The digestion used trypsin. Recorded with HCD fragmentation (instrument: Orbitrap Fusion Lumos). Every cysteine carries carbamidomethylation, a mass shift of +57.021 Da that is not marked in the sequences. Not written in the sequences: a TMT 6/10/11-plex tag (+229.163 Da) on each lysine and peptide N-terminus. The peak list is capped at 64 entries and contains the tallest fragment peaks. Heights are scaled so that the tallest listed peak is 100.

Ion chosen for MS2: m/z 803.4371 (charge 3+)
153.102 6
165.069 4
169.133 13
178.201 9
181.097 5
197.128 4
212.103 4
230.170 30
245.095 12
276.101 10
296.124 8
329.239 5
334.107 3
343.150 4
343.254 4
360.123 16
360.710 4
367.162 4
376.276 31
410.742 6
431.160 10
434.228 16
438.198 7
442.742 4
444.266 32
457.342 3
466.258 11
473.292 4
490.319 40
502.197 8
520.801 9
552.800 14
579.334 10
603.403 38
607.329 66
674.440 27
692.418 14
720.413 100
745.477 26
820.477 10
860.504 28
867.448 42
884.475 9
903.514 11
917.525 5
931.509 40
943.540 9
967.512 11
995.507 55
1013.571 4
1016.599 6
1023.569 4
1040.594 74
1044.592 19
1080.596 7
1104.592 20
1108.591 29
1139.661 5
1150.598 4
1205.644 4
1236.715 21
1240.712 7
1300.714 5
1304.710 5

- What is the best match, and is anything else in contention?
  VDYIM[Oxidation]QLPVPM[Oxidation]DAALNK
Chance of being right: 0.99

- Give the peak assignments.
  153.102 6 unassigned
165.069 4 unassigned
169.133 13 internal PV-28
178.201 9 unassigned
181.097 5 unassigned
197.128 4 internal PV
212.103 4 unassigned
230.170 30 cleaved tag
245.095 12 internal PM[Oxidation]
276.101 10 internal M[Oxidation]Q
296.124 8 unassigned
329.239 5 b1
334.107 3 internal M[Oxidation]DA
343.150 4 unassigned
343.254 4 unassigned
360.123 16 internal PM[Oxidation]D
360.710 4 unassigned
367.162 4 unassigned
376.276 31 y1
410.742 6 unassigned
431.160 10 internal PM[Oxidation]DA
434.228 16 unassigned
438.198 7 unassigned
442.742 4 unassigned
444.266 32 b2
457.342 3 unassigned
466.258 11 unassigned
473.292 4 y2-17
490.319 40 y2
502.197 8 internal PM[Oxidation]DAA
520.801 9 y8-64^2
552.800 14 y8^2
579.334 10 a3
603.403 38 y3
607.329 66 b3
674.440 27 y4
692.418 14 a4
720.413 100 b4
745.477 26 y5
820.477 10 unassigned
860.504 28 y6
867.448 42 b5
884.475 9 unassigned
903.514 11 unassigned
917.525 5 unassigned
931.509 40 b6-64
943.540 9 y7-64
967.512 11 a6
995.507 55 b6
1013.571 4 unassigned
1016.599 6 unassigned
1023.569 4 unassigned
1040.594 74 y8-64
1044.592 19 b7-64
1080.596 7 a7
1104.592 20 y8
1108.591 29 b7
1139.661 5 y9-64
1150.598 4 unassigned
1205.644 4 b8
1236.715 21 y10-64
1240.712 7 b9-64
1300.714 5 y10
1304.710 5 b9

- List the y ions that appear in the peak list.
  y1, y2, y3, y4, y5, y6, y8 and y10.

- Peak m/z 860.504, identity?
  The annotation at m/z 860.504 is y6, which stands for the last 6 residues (DAALNK), charge 1+.

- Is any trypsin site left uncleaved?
  Missed cleavages: none.

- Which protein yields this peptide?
  Ubiquitin carboxyl-terminal hydrolase 5 (Usp5, P56399), residues 483 to 499.